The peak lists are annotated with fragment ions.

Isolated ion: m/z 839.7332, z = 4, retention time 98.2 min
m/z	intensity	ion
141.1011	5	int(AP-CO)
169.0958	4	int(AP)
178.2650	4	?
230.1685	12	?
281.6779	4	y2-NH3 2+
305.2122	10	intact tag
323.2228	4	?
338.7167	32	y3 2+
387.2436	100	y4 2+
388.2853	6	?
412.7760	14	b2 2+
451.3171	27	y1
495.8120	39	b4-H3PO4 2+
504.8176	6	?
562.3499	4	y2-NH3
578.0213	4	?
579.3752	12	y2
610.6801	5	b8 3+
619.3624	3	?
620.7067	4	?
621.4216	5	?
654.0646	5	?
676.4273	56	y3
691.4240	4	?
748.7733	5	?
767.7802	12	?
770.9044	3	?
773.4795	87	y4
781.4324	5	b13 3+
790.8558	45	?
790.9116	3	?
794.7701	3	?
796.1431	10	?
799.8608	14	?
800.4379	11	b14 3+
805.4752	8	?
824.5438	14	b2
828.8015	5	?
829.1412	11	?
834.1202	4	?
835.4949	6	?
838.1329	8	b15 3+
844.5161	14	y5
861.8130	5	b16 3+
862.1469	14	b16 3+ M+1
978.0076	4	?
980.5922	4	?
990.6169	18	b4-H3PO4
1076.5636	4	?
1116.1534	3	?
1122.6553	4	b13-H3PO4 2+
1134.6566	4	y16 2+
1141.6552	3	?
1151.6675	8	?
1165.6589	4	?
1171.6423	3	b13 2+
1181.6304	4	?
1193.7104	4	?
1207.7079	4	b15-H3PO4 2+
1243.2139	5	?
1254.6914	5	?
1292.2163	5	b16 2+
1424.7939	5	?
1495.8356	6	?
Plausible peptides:
  (tmtpro)-SK(tmtpro)PS(ph)PPK(tmtpro)DQVLGDGIAPPQK(tmtpro): 98%
Formula: C123[13C]28H252N29[15N]8O44P
Theoretical neutral mass: 3354.9059 Da
Error: -0.6 ppm
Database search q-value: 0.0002
Measured neutral mass: 3354.904 Da
Order not fixed by the main ion series: S1-K2, P3-S4, P5-D8, Q9-D13

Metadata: Sample details: fraction: 7. The protease here was trypsin. Method used for fragmentation: HCD.